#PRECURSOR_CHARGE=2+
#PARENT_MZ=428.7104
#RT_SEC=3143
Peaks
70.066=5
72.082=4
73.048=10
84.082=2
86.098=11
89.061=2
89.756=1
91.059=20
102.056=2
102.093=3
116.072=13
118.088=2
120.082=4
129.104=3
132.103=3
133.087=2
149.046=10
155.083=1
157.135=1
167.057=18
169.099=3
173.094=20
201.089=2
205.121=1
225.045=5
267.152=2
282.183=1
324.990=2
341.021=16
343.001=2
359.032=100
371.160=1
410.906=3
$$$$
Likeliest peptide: AEDSPAIGP - 0.90
Modified residues: none | Explained intensity: 20% | Protein's organism: Homo sapiens | Stretches of unproven order: A1-E2, D3-I7
Peak labels: 70.07 Imm-P; 86.10 Imm-L/I; 102.06 Imm-E; 116.07 y1; 155.08 y2-H2O; 173.09 y2; 201.09 b2

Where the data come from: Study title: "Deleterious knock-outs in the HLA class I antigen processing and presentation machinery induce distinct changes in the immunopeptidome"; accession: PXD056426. Species: Homo sapiens. Conditions of this sample: strain: HAP1; material: cultured cells; extract: HLA class I immunopeptides (W6/32 immunoprecipitation). Protease: none. MS instrument: Q Exactive HF | fragmentation: HCD.